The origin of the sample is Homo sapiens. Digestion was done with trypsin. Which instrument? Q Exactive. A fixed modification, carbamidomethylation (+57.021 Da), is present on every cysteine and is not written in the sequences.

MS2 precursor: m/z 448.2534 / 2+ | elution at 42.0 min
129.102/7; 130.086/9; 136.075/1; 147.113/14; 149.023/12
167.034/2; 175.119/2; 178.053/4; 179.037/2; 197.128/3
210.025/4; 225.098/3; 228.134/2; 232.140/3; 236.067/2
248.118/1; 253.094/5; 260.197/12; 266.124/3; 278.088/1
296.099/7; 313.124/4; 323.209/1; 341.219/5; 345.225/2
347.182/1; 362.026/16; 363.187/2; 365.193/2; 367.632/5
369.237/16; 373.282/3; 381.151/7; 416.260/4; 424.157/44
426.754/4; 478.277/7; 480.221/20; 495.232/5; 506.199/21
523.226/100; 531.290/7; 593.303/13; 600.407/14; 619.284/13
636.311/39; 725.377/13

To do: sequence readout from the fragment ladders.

With a charge of 2+, the precursor at m/z 448.2534 amounts to 894.492 Da as a neutral molecule.

y ions in order from the C-terminus, measured from water plus a proton (19.018):
y1 147.113: +128.095 = K
y2 260.197: +113.084 = L/I
y3 373.282: +113.085 = L/I
y5 600.407: +227.125 = a gap that fits A + R, or L/I + N, or Q + V (order open)
Difference between MH+ and the last y ion: 295.09 = an unassigned stretch

Reading from the N-terminal end, the b series starts at a proton (1.007):
b 296.099: +295.092 = an unassigned stretch
b 424.157: +128.058 = Q
b 523.226: +99.069 = V
b 636.311: +113.085 = L/I
Last b -> MH+ - H2O (whole peptide): 241.18 = a gap that fits K + L/I (order open)

Reading, N- to C-terminus: [gap 295.092]QVLLK (unresolved stretches are given as masses). L = Leu or Ile.

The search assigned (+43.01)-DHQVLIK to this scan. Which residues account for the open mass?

295.092: (+43.01)-DH, 295.092 by calculation
Calculated mass 894.492 Da; observed 894.492 Da.

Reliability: fairly high, 90%
Peak identities:
523.226 b4
424.157 b3
636.311 b5
506.199 b4-NH3
369.237 y6^2
600.407 y5
147.113 y1
619.284 b5-NH3
260.197 y2
130.086 y1-NH3
296.099 b2
129.102 y1-H2O
478.277 int. HQVL
495.232 a4
341.219 int. QVL
373.282 y3
266.124 int. HQ
365.193 int. HQV
228.134 int. QV
278.088 b2-H2O